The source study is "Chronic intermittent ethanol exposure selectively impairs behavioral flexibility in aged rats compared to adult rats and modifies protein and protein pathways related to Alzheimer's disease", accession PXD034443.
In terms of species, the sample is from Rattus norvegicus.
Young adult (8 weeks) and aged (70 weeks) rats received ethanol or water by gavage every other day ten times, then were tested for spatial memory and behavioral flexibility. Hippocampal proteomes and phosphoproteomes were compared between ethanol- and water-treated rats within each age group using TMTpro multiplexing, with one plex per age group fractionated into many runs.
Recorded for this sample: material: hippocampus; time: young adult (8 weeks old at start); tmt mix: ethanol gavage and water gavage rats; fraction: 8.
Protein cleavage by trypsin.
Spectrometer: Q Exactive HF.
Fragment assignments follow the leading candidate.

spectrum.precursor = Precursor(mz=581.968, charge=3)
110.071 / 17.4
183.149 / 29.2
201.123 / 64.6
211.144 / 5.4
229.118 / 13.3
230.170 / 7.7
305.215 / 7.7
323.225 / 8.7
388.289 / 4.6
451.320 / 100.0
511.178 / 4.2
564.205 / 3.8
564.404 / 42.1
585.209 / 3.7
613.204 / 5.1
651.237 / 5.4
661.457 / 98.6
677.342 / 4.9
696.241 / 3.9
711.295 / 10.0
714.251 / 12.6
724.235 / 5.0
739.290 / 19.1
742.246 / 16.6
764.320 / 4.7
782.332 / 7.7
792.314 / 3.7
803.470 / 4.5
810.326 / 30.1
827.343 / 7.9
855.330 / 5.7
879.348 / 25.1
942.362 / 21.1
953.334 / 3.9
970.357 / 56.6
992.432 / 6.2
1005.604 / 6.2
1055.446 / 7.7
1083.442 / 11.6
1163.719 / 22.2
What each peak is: y1 451.320, y2 564.404, y3 661.457, y6 1005.604, b2 229.118, b6 739.290, b7 810.326, b8 970.357, b9 1083.442, b7-18 792.314, a2 201.123, a6 711.295, a7 782.332, a8 942.362, a9 1055.446, int. IP-28 183.149, int. IP 211.144, int. EEDH 511.178, immonium H 110.071, intact tag 305.215
Top hit: DLEEDHAC[Carbamidomethyl]IPIK[TMTpro]
Match confidence: 99%
Elemental formula: C69[13C]7H123N17[15N]2O25S | Theoretical neutral mass: 1742.8834 Da | Backbone bonds with an ion: 7 of 11 | Residues whose order the peaks leave open: D1-L2, E3-H6